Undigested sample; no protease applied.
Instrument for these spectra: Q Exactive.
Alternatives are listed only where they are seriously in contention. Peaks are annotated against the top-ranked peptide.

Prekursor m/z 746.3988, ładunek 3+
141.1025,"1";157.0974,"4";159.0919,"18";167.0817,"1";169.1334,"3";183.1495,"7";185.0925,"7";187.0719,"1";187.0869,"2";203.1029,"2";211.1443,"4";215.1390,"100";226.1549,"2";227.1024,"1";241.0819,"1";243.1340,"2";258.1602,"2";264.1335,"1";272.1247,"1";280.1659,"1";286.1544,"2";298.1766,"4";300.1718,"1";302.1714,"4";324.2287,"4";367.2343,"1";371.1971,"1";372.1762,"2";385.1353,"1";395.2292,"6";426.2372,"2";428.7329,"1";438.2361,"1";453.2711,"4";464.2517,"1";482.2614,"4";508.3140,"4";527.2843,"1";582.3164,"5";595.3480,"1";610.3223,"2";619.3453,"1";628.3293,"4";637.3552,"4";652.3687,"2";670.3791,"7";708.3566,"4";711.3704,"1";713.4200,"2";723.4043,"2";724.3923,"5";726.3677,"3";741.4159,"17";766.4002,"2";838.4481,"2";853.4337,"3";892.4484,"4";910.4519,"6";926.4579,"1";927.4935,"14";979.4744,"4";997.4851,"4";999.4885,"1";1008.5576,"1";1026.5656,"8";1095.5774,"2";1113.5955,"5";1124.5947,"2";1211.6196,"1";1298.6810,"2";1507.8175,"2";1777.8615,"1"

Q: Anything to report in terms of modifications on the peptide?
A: No reportable modification.

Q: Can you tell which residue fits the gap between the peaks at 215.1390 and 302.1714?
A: The spacing of 87.0324 matches serine (S), whose residue mass is 87.0320.

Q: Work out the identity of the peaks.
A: 141.1025 (a2) | 157.0974 (SP-CO internal) | 159.0919 (imm W) | 167.0817 (SP-H2O internal) | 183.1495 (PI-CO internal) | 185.0925 (SP internal) | 187.0719 (EG internal) | 203.1029 (TT internal) | 211.1443 (PI internal) | 215.1390 (y2) | 226.1549 (PK internal) | 243.1340 (LE internal) | 258.1602 (WV-CO internal) | 272.1247 (SPS internal) | 280.1659 (b3-NH3) | 286.1544 (WV internal) | 298.1766 (SPI internal) | 300.1718 (IW internal) | 302.1714 (y3) | 324.2287 (PIL internal) | 372.1762 (LEE internal) | 395.2292 (PSPI internal) | 426.2372 (b4) | 453.2711 (PILE internal) | 464.2517 (b8²⁺) | 508.3140 (PSPIL internal) | 527.2843 (b5) | 582.3164 (PILEE internal) | 610.3223 (b6-H2O) | 628.3293 (b6) | 637.3552 (PSPILE internal) | 670.3791 (PKETTI internal) | 713.4200 (a7) | 723.4043 (b7-H2O) | 724.3923 (b7-NH3) | 741.4159 (b7) | 927.4935 (b8) | 1008.5576 (b9-H2O) | 1026.5656 (b9) | 1095.5774 (b10-H2O) | 1113.5955 (b10) | 1124.5947 (y11) | 1211.6196 (y12) | 1507.8175 (b14)

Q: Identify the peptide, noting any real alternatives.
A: APKETTIWVSPSPILEEGSPV - 99%

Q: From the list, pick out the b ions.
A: b4, b5, b6, b7, b8, b9, b10 and b14.

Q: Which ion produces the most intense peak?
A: m/z 215.1390 is y2: the last 2 residues (PV), charge 1+.

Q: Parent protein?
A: Vascular cell adhesion protein 1 (Vcam1, P29533, Mus musculus), residues 510 to 530.